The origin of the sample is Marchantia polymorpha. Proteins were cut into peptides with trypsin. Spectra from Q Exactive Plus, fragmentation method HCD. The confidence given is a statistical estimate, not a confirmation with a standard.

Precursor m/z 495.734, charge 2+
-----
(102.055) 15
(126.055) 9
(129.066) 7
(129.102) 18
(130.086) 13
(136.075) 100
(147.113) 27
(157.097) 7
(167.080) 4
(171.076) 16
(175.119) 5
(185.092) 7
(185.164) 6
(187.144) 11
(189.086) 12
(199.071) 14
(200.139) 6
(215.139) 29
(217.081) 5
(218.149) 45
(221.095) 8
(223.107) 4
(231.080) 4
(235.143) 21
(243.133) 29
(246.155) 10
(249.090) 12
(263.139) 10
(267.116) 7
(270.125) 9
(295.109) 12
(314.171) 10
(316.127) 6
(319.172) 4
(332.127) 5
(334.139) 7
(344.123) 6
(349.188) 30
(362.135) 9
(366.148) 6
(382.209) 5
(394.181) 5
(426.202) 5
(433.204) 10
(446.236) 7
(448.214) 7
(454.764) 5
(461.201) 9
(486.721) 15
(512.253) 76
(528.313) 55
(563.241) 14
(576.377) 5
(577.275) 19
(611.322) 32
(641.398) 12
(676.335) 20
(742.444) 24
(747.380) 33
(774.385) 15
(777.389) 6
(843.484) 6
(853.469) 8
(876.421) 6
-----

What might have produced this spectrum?
ESYVYMAK (near certain, 99%)

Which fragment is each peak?
- y1+, 147.113
- y2+, 218.149
- y3+, 349.188
- y4+, 512.253
- y5+, 611.322
- y6+, 774.385
- b2+, 217.081
- y1-H2O+, 129.102
- y1-NH3+, 130.086
- y2-H2O+, 200.139
- b2-H2O+, 199.071
- b3-H2O+, 362.135
- b4-H2O+, 461.201
- a1+, 102.055
- a2+, 189.086
- int YV-CO, 235.143
- int YV, 263.139
- int YM-CO, 267.116
- int YM, 295.109
- int YMA, 366.148
- int VYM, 394.181
- int YVY, 426.202
- Y immonium, 136.075

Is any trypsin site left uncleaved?
No site was missed.